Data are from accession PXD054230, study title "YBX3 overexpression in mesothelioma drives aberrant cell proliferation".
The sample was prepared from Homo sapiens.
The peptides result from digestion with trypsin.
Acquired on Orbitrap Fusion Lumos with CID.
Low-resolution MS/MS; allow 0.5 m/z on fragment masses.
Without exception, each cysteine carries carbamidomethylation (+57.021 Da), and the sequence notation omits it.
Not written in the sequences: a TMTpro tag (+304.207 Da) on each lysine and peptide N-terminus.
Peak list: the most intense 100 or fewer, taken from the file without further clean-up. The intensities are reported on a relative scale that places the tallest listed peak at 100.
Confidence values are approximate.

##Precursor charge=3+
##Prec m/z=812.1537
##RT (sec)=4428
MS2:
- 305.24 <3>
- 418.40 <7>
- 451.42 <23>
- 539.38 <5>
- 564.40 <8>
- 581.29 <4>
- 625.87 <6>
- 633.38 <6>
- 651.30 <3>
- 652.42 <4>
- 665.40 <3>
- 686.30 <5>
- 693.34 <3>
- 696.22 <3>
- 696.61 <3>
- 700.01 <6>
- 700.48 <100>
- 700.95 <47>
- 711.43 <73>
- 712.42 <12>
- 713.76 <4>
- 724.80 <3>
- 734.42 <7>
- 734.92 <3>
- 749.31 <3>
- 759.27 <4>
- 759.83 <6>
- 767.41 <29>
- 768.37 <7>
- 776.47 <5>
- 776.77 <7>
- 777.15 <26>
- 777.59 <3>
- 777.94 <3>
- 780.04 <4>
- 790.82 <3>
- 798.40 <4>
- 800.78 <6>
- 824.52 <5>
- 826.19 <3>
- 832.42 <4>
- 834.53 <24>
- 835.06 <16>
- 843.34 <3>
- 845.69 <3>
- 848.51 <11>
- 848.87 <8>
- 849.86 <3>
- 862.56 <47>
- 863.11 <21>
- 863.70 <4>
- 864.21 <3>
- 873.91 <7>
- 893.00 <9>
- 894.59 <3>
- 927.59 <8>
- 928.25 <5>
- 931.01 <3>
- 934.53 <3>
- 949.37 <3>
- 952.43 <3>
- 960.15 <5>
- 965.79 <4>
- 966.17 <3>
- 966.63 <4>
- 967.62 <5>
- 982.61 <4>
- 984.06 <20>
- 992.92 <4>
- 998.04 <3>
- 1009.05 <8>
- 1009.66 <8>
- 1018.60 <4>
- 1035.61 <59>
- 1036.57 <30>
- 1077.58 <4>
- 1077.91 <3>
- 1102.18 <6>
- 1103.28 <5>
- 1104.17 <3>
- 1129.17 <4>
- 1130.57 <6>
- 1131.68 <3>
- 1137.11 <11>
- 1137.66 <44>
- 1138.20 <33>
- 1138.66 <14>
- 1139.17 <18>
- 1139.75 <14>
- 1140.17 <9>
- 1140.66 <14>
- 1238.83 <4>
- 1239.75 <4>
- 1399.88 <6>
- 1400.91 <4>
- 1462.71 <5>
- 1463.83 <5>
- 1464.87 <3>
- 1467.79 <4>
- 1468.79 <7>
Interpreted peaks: 451.42 [y1]; 711.43 [y3]; 824.52 [y4]; 1035.61 [y6]; 1467.79 [y7]; 734.42 [y7²⁺]; 834.53 [y9²⁺]; 927.59 [y11²⁺]; 1009.05 [y12²⁺]; 418.40 [b1]; 581.29 [b2]; 652.42 [b3]; 767.41 [b4]; 967.62 [b6]; 1399.88 [b7]; 700.48 [b7²⁺]; 862.56 [b10²⁺]; 984.06 [b12-NH3²⁺ or b12-H2O²⁺]; 712.42 [y3 M+1]; 768.37 [b4 M+1]; 1036.57 [y6 M+1]; 1400.91 [b7 M+1]
Leading candidate: IYADSLKPNIPYK (confidence 0.99)
Mods: only the fixed ones
Formula: C96[13C]21H187N19[15N]6O29
Bond coverage: 9 of 12
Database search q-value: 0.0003
From protein: Afadin (AFDN, P55196)
Position in protein: 252-264
Species: Homo sapiens
Measured neutral mass: 2433.439 Da
Residues whose order the peaks leave open: S5-L6, P8-N9, P11-Y12